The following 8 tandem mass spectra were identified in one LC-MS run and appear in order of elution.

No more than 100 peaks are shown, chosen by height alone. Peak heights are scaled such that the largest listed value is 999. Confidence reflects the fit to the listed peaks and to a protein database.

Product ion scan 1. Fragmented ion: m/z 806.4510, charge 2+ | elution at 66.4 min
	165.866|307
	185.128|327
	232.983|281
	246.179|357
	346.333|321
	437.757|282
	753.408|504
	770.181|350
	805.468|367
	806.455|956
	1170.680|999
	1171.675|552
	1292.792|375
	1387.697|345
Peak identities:
246.179	y2 +VK
1170.680	y10
185.128	b2 +IA
753.408	b8
806.455	prec++
1171.675	y10 isotope
Likeliest peptide: IAAGEPLTIKQEDVK
Match probability: 90%
Calculated mass: 1610.8879 Da
Precursor mass error: -0.3 ppm
Share of listed intensity explained: 58%
Taxon: Aquifex aeolicus

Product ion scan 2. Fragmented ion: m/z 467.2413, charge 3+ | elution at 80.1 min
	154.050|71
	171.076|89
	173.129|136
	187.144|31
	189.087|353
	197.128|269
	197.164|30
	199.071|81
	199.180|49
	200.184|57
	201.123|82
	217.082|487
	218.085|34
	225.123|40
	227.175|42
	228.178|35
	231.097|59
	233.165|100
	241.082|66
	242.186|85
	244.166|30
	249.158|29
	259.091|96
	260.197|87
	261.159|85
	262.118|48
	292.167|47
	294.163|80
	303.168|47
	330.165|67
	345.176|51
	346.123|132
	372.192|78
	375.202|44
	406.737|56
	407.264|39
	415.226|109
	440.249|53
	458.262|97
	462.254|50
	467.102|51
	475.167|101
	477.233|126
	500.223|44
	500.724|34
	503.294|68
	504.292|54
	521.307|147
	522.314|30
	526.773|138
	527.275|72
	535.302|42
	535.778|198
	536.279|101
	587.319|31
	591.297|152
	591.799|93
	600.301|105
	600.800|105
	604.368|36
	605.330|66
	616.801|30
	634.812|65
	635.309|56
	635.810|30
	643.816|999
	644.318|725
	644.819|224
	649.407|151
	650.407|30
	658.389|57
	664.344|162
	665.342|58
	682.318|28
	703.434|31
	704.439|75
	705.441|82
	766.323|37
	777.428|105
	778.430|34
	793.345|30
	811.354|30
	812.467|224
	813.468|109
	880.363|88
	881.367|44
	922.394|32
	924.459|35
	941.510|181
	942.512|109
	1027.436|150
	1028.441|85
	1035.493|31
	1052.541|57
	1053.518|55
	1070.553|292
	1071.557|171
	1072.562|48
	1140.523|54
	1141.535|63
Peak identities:
260.197	y2 +IK
407.264	y3 +F
521.307	y4 +N
261.159	y4++
649.407	y5 +K
812.467	y6 +Y
406.737	y6++
941.510	y7 +E
1070.553	y8 +E
535.778	y8++
600.301	y9++ +E
643.816	y10++ +S
201.123	b2 +IS
330.165	b3 +E
1140.523	b9
242.186	y2-H2O
503.294	y4-H2O
462.254	y7-H2O++
1052.541	y8-H2O
1053.518	y8-NH3
526.773	y8-H2O++
591.297	y9-H2O++
634.812	y10-H2O++
173.129	a2
189.087	int. SE-CO
199.071	int. SE-H2O
217.082	int. SE
231.097	int. EE-CO
241.082	int. EE-H2O
259.091	int. EE
262.118	int. NF
292.167	int. YK
346.123	int. SEE
375.202	int. NFI
475.167	int. SEEE
218.085	int. SE isotope
522.314	y4 isotope
527.275	y8-H2O++ isotope
536.279	y8++ isotope
591.799	y9-H2O++ isotope
600.800	y9++ isotope
635.309	y10-H2O++ isotope
635.810	y10-H2O++ 2nd isotope
644.318	y10++ isotope
644.819	y10++ 2nd isotope
650.407	y5 isotope
813.468	y6 isotope
942.512	y7 isotope
1071.557	y8 isotope
1072.562	y8 2nd isotope
1141.535	b9 isotope
Likeliest peptide: ISEEEYKNFIK
Match probability: 99%
Calculated mass: 1398.7031 Da
Precursor mass error: -0.7 ppm
Share of listed intensity explained: 70%
Taxon: Aquifex aeolicus

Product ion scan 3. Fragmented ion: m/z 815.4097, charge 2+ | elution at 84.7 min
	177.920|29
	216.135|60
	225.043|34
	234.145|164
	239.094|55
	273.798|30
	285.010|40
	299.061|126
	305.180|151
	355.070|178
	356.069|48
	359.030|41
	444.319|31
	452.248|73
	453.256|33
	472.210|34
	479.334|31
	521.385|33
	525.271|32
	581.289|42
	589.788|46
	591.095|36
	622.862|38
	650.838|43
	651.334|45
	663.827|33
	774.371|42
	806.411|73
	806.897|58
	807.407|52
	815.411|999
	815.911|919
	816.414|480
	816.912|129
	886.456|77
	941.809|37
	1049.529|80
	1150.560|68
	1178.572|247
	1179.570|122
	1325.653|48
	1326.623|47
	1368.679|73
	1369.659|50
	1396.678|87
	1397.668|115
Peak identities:
234.145	y2 +SK
305.180	y3 +A
452.248	y4 +F
581.289	y5 +E
650.838	y11++
886.456	b8
1049.529	b9 +Y
525.271	b9++
1178.572	b10 +E
589.788	b10++
1325.653	b11 +F
1396.678	b12 +A
216.135	y2-H2O
1397.668	y12-H2O
1368.679	a12
806.411	prec-H2O++
806.897	prec-NH3++
815.411	prec++
453.256	y4 isotope
651.334	y11++ isotope
815.911	prec++ isotope
816.414	prec++ 2nd isotope
816.912	prec++ 3rd isotope
1179.570	b10 isotope
Likeliest peptide: ITDRELSAYEFASK
Match probability: 90%
Calculated mass: 1628.8046 Da
Precursor mass error: +0.2 ppm
Share of listed intensity explained: 79%
Taxon: Aquifex aeolicus

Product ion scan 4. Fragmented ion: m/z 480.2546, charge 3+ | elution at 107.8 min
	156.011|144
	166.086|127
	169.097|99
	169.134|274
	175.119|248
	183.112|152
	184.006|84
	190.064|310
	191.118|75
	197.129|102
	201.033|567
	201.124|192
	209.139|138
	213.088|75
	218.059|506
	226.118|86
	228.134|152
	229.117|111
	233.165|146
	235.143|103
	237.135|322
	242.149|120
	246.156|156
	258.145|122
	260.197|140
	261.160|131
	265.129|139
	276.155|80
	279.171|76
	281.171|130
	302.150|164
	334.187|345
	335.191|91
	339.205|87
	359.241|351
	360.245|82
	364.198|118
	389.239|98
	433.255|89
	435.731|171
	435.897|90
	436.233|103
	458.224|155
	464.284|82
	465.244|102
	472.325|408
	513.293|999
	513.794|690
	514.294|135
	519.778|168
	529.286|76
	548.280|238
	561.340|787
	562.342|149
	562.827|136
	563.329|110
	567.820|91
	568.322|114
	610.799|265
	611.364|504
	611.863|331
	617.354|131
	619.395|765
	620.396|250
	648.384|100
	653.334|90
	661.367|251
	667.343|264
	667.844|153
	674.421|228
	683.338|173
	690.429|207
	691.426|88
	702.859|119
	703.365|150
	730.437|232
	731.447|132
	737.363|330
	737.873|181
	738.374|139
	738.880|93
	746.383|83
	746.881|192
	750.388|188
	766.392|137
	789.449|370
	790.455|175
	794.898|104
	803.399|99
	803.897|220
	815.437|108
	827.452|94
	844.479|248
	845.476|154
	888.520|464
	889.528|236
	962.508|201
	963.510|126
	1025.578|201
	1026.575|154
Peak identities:
260.197	y2 +IK
464.284	y4 +GF
561.340	y5 +P
281.171	y5++
674.421	y6 +I
789.449	y7 +D
888.520	y8 +V
1025.578	y9 +H
513.293	y9++
562.827	y10++ +V
218.059	b2 +GC(cam)
190.064	a2
302.150	int. PGF
334.187	int. PVH
433.255	int. PVHV
465.244	int. HVDI
548.280	int. PVHVD
661.367	int. PVHVDI
335.191	int. PVH isotope
513.794	y9++ isotope
514.294	y9++ 2nd isotope
562.342	y5 isotope
563.329	y10++ isotope
790.455	y7 isotope
889.528	y8 isotope
1026.575	y9 isotope
Likeliest peptide: GC(cam)PVHVDIPGFIK
Match probability: 99%
Calculated mass: 1437.7439 Da
Precursor mass error: -1.3 ppm
Share of listed intensity explained: 36%
Taxon: Aquifex aeolicus
Likely interfering peptide: LNLDLLEK, 2+, precursor 479.28. Ions: b2 228.134, y2 276.155, y3 389.239, y5 617.354, y6 730.437, y7 844.479

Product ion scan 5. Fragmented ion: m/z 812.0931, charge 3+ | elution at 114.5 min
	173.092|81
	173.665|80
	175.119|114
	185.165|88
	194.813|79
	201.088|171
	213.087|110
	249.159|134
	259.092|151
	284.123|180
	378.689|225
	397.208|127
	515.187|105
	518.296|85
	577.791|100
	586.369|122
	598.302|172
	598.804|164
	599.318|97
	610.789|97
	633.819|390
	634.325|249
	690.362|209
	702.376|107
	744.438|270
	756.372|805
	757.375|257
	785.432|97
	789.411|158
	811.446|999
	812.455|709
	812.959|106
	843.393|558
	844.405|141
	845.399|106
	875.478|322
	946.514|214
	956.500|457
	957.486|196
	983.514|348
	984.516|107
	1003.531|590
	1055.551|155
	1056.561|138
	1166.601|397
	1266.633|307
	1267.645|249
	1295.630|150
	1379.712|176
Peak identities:
756.372	y7
378.689	y7++
843.393	y8 +S
1055.551	y10 +VI
983.514	b8
598.302	b10++ +PD
1266.633	b11 +A
633.819	b11++
1379.712	b12 +I
690.362	b12++
213.087	int. PD
259.092	int. EE
284.123	int. PDA
397.208	int. PDAI
598.804	b10++ isotope
634.325	b11++ isotope
757.375	y7 isotope
984.516	b8 isotope
1056.561	y10 isotope
1267.645	b11 isotope
Likeliest peptide: LEEVREINPDAIVISPGPC(cam)TPK
Match probability: 90%
Calculated mass: 2433.2574 Da
Precursor mass error: +0.0 ppm
Share of listed intensity explained: 44%
Taxon: Aquifex aeolicus
Likely interfering peptide: AEEEYGAMSAIAGAVR, 2+, precursor 812.88. Ions: y1 175.119, b2 201.088, y6 586.369, y8 744.438, y9 875.478, y10 946.514, y11 1003.531, y12 1166.601

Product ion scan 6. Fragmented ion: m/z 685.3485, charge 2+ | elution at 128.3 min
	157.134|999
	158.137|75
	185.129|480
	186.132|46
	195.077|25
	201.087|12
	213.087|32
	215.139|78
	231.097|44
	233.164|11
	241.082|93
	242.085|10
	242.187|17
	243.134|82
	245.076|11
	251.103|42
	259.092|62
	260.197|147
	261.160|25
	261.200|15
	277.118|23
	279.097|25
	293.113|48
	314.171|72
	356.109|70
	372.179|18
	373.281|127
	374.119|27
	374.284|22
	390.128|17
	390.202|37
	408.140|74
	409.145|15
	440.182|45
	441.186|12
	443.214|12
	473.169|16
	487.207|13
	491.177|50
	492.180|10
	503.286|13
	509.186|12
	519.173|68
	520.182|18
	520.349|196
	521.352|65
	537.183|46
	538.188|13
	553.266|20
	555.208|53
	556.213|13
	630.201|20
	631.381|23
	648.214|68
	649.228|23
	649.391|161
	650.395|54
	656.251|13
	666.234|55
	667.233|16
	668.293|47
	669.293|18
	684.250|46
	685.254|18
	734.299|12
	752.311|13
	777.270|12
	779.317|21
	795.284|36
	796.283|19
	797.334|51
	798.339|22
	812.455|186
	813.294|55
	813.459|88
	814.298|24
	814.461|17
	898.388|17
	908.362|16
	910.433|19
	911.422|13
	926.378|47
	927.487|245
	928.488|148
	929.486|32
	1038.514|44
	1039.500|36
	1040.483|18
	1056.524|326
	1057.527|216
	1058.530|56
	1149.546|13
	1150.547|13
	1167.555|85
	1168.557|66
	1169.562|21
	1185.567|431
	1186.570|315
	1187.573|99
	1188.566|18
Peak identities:
260.197	y2 +LK
373.281	y3 +L
520.349	y4 +F
649.391	y5 +E
812.455	y6 +Y
927.487	y7 +D
1056.524	y8 +E
1185.567	y9 +E
185.129	b2 +AL
314.171	b3 +E
443.214	b4 +E
242.187	y2-H2O
631.381	y5-H2O
1038.514	y8-H2O
1039.500	y8-NH3
1167.555	y9-H2O
157.134	a2
215.139	int. LE-CO
231.097	int. EE-CO
233.164	int. FL-CO
241.082	int. EE-H2O
243.134	int. LE
245.076	int. ED
251.103	int. DY-CO
259.092	int. EE
261.160	int. FL
277.118	int. EF
279.097	int. DY
293.113	int. YE
356.109	int. EED-H2O
372.179	int. LEE
374.119	int. EED
390.128	int. EDY-H2O
390.202	int. EFL
408.140	int. EDY
440.182	int. YEF
487.207	int. LEED
503.286	int. EFLL
537.183	int. EEDY
553.266	int. YEFL
555.208	int. DYEF
158.137	a2 isotope
186.132	b2 isotope
242.085	int. EE-H2O isotope
261.200	y2 isotope
374.284	y3 isotope
409.145	int. EDY isotope
441.186	int. YEF isotope
521.352	y4 isotope
538.188	int. EEDY isotope
556.213	int. DYEF isotope
650.395	y5 isotope
813.459	y6 isotope
814.461	y6 2nd isotope
928.488	y7 isotope
929.486	y7 2nd isotope
1057.527	y8 isotope
1058.530	y8 2nd isotope
1168.557	y9-H2O isotope
1169.562	y9-H2O 2nd isotope
1186.570	y9 isotope
1187.573	y9 2nd isotope
1188.566	y9 3rd isotope
Likeliest peptide: ALEEDYEFLLK
Match probability: 99%
Calculated mass: 1368.6813 Da
Precursor mass error: +0.8 ppm
Share of listed intensity explained: 86%
Taxon: Aquifex aeolicus

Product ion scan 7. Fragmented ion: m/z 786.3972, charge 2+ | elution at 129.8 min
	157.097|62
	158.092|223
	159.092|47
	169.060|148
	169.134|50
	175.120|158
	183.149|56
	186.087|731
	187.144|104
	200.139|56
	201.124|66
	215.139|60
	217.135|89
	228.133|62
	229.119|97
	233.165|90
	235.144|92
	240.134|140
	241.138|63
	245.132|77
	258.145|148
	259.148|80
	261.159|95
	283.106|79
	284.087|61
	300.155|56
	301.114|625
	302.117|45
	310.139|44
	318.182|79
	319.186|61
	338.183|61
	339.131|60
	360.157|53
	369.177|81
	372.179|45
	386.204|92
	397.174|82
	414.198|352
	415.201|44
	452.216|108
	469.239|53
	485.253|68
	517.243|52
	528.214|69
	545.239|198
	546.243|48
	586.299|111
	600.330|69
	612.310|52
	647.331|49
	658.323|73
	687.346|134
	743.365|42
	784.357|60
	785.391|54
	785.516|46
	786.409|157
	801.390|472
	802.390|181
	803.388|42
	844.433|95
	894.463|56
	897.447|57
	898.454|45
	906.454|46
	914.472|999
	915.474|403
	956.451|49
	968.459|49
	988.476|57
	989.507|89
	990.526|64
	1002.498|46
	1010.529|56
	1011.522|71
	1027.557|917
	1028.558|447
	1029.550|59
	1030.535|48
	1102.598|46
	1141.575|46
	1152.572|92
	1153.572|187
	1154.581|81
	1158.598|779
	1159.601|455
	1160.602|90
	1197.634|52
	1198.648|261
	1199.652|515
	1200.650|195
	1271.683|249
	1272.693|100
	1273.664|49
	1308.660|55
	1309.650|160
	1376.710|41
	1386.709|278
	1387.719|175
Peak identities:
175.120	y1 +R
338.183	y2 +Y
485.253	y3 +F
586.299	y4 +T
687.346	y5 +T
801.390	y6 +N
914.472	y7 +I
1027.557	y8 +I
1158.598	y9 +M
1271.683	y10 +L
1386.709	y11 +D
186.087	b2 +NA
301.114	b3 +D
414.198	b4 +L
545.239	b5 +M
658.323	b6 +I
784.357	y6-NH3
897.447	y7-NH3
1010.529	y8-NH3
1141.575	y9-NH3
169.060	b2-NH3
283.106	b3-H2O
284.087	b3-NH3
397.174	b4-NH3
528.214	b5-NH3
158.092	a2
386.204	a4
517.243	a5
200.139	int. IN-CO
201.124	int. DL-CO
217.135	int. LM-CO
228.133	int. IN
229.119	int. DL
245.132	int. LM
300.155	int. ADL
360.157	int. DLM
302.117	b3 isotope
415.201	b4 isotope
546.243	b5 isotope
802.390	y6 isotope
803.388	y6 2nd isotope
898.454	y7-NH3 isotope
915.474	y7 isotope
1028.558	y8 isotope
1159.601	y9 isotope
1160.602	y9 2nd isotope
1272.693	y10 isotope
1387.719	y11 isotope
Likeliest peptide: NADLMIINTTFYR
Match probability: 99%
Calculated mass: 1570.7814 Da
Precursor mass error: -1.0 ppm
Share of listed intensity explained: 68%
Taxon: Aquifex aeolicus

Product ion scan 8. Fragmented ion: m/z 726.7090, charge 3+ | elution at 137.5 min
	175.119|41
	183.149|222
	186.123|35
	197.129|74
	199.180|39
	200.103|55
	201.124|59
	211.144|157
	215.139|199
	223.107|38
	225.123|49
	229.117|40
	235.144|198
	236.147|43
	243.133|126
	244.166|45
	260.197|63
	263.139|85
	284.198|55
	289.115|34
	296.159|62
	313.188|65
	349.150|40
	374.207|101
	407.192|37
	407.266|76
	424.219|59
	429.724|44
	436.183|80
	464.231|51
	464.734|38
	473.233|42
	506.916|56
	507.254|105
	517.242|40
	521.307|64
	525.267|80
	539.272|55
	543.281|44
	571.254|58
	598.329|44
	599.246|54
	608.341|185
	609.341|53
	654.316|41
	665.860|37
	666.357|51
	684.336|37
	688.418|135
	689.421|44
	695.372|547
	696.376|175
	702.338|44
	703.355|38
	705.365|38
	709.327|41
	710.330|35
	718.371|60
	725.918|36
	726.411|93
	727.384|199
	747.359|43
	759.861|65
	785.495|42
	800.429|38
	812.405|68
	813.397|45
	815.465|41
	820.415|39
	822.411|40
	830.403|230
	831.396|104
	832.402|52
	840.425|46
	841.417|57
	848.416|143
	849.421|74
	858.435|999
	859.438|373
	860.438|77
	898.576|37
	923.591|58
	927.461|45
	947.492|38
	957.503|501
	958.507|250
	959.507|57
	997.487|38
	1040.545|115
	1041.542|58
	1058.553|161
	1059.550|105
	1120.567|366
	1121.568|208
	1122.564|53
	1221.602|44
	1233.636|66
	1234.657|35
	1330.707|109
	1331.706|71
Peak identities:
260.197	y2 +IK
407.266	y3 +F
521.307	y4 +N
608.341	y5 +S
695.372	y6 +S
858.435	y7 +Y
429.724	y7++
957.503	y8 +V
1120.567	y9 +Y
1330.707	y11 +PL
665.860	y11++
243.133	b2 +EL
543.281	b5 +AQT
747.359	b7 +FG
848.416	b8 +T
1058.553	b10 +PL
1221.602	b11 +Y
840.425	y7-H2O
841.417	y7-NH3
225.123	b2-H2O
296.159	b3-H2O
424.219	b4-H2O
525.267	b5-H2O
830.403	b8-H2O
831.396	b8-NH3
927.461	b9-H2O
1040.545	b10-H2O
215.139	a2
820.415	a8
183.149	int. PL-CO
200.103	int. AQ
211.144	int. PL
235.144	int. YV-CO
263.139	int. YV
289.115	int. SSN
313.188	int. LAQ
349.150	int. SNF
374.207	int. PLY
407.192	int. TFGT
436.183	int. SSNF
236.147	int. YV-CO isotope
609.341	y5 isotope
666.357	y11++ isotope
696.376	y6 isotope
832.402	b8-NH3 isotope
849.421	b8 isotope
859.438	y7 isotope
860.438	y7 2nd isotope
958.507	y8 isotope
959.507	y8 2nd isotope
1041.542	b10-H2O isotope
1059.550	b10 isotope
1121.568	y9 isotope
1122.564	y9 2nd isotope
1331.706	y11 isotope
Likeliest peptide: ELAQTFGTPLYVYSSNFIK
Match probability: 99%
Calculated mass: 2177.1045 Da
Precursor mass error: +0.3 ppm
Share of listed intensity explained: 75%
Taxon: Aquifex aeolicus

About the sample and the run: Sample organism: Aquifex aeolicus. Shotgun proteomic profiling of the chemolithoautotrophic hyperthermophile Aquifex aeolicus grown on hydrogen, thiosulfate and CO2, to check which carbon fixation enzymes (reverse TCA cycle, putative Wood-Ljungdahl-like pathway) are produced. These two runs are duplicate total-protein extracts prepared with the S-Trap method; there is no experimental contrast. The sample: strain: VF5; material: cells; medium: SME mineral medium with H2/CO2 and thiosulfate; time: late exponential phase; extract: soluble fraction. Proteolytic enzyme: trypsin. MS instrument: Q Exactive | fragmentation: HCD.